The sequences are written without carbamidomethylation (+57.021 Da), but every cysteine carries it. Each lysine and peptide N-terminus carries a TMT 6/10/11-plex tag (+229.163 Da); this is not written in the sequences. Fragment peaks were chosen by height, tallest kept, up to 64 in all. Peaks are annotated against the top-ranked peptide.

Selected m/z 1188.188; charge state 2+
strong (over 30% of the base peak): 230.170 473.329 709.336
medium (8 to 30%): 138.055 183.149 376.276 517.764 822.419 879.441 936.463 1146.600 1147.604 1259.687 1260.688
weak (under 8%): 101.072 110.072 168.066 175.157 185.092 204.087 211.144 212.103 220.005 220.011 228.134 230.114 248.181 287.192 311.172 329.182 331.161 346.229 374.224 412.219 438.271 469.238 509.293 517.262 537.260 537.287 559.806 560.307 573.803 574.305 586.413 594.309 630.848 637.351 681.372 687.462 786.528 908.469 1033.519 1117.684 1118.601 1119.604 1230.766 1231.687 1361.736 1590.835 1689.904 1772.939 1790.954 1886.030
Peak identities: 101.072 imm(Q); 183.149 int PI-CO; 211.144 int PI; 212.103 int GGP; 228.134 int QV; 230.114 int TQ; 230.170 whole tag; 287.192 b1; 311.172 int TQV-H2O; 329.182 int TQV; 331.161 int TTQ; 346.229 a2; 374.224 b2; 376.276 y1; 473.329 y2; 509.293 a3; 537.287 b3; 586.413 y3; 594.309 b4; 687.462 y4; 709.336 b5; 786.528 y5; 822.419 b6; 879.441 b7; 908.469 a8; 936.463 b8; 1033.519 b9; 1118.601 a10; 1119.604 a10 isotope; 1146.600 b10; 1231.687 a11; 1259.687 b11; 1772.939 b16-NH3
Candidate: GSYGDLGGPIITTQVTIPK - very high
Modified residues: only the fixed ones; Formula: C102[13C]8H181N23[15N]2O32; Monoisotopic mass: 2374.3514 Da; Explained intensity: 71%; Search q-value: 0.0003; From protein: Heterogeneous nuclear ribonucleoprotein K (HNRNPK, P61978); Neutral mass: 2374.361 Da

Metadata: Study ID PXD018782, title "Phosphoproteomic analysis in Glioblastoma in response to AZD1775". The analysed material came from Homo sapiens. For digestion, trypsin was used. Fragmentation was done with HCD.